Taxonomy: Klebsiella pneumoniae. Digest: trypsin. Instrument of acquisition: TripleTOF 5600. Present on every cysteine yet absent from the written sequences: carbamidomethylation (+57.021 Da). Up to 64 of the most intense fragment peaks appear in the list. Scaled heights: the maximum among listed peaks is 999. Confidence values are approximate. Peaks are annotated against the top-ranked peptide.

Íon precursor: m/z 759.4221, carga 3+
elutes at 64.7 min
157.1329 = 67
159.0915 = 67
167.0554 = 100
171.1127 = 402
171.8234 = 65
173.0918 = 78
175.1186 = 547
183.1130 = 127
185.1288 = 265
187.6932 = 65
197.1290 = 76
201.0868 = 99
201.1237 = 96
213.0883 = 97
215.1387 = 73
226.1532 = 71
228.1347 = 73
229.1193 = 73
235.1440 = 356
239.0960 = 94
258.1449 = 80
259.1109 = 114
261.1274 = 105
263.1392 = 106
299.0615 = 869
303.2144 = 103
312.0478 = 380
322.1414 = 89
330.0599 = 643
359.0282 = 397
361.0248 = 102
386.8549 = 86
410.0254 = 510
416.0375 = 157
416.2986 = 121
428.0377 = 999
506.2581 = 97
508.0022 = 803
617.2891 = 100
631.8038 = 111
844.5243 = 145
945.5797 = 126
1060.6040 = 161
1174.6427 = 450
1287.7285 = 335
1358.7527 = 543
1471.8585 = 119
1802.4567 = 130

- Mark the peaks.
  175.1186 = y1 +R; 303.2144 = y2 +K; 416.2986 = y3 +I; 844.5243 = y7; 945.5797 = y8 +T; 1060.6040 = y9 +D; 1174.6427 = y10 +N; 1287.7285 = y11 +L; 1358.7527 = y12 +A; 1471.8585 = y13 +I; 171.1127 = b2 +VA; 322.1414 = TGY internal

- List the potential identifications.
  - VAETGYIAIALNDTTEVVIKR - 0.99

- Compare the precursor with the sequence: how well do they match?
  The deviation from the calculated m/z of 759.4214 is +0.9 ppm.

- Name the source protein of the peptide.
  Sec translocon accessory complex subunit YajC (yajC, A0A378F8H2), residues 75 to 95 (not unique: other genes encoding it, 2).

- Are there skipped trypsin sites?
  1 in total, after K20.

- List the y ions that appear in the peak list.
  y1, y2, y3, y7, y8, y9, y10, y11, y12 and y13.